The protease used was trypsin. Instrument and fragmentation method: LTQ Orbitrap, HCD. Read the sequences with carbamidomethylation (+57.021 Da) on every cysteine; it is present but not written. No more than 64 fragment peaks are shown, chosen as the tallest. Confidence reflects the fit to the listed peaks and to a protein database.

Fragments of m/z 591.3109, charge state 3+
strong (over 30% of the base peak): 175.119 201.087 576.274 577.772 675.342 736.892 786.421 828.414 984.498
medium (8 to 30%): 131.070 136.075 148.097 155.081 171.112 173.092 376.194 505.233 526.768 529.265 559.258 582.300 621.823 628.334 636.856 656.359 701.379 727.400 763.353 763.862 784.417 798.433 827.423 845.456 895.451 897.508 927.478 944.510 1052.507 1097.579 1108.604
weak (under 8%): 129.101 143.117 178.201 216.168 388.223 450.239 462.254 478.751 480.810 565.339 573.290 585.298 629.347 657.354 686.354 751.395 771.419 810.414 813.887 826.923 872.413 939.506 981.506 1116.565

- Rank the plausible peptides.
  {"AEVAEK[+28.0313]GDVGLVAENSR": "good, 90%"}

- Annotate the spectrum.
  143.117 (internal-VA-CO); 171.112 (internal-VA); 173.092 (a2); 175.119 (y1); 201.087 (b2); 376.194 (y3); 505.233 (y4); 576.274 (y5); 585.298 (parent-H2O 3+); 628.334 (y12-NH3 2+); 636.856 (y12 2+); 656.359 (b6); 675.342 (y6); 701.379 (y13 2+); 736.892 (y14 2+); 786.421 (y15 2+); 810.414 (b8-H2O); 827.423 (y8-H2O); 828.414 (b8); 845.456 (y8); 927.478 (b9); 944.510 (y9); 984.498 (b10); 1097.579 (b11); 1116.565 (y11)